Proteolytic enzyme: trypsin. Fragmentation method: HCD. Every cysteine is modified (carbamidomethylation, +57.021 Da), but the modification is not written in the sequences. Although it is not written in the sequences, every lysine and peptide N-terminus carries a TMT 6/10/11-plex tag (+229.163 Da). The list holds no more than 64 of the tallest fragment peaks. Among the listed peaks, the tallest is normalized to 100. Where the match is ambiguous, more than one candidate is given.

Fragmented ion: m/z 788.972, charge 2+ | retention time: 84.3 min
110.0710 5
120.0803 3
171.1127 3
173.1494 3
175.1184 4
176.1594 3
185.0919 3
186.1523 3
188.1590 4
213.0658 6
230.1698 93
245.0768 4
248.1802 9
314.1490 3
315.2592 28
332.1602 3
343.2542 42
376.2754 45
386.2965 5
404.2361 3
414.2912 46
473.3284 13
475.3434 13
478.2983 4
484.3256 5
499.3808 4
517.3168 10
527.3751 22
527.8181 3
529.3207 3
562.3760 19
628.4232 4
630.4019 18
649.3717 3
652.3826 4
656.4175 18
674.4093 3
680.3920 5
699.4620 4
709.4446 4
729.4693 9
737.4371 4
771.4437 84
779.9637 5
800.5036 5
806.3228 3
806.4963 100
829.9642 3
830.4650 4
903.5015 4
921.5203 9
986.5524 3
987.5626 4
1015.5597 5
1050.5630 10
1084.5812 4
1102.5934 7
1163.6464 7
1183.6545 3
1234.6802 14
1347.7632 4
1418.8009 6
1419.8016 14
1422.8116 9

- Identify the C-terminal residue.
  K = lysine.

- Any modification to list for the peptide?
  No modification to report.

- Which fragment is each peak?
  {"y(5)": 806.50, "cleaved tag": 230.17, "b(5)": 771.44, "b(2)": 414.29, "y(1)": 376.28, "b(1)": 343.25, "a(1)": 315.26, "b(3)": 527.38, "y(3)": 562.38, "b(4)": 656.42, "y(9)": 1234.68, "y(2)": 475.34, "y(7)": 1050.56, "y(6)": 921.52, "y(8)": 1163.65, "b(8)": 1102.59, "a(2)": 386.30, "p-H2O++": 779.96, "b(7)": 1015.56, "a(3)": 499.38, "y(4)": 709.44, "a(4)": 628.42, "b(8)-H2O": 1084.58, "internal ED": 245.08, "b(9)-H2O": 1183.65, "F immonium": 120.08, "internal PFS-H2O": 314.15, "internal PFS": 332.16}

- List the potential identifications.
  IAIEDPFSVK
Match probability: 0.99

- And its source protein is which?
  Terminal uridylyltransferase 4 (TUT4, Q5TAX3, Homo sapiens), residues 671 to 680; number of other genes with the same peptide: 1.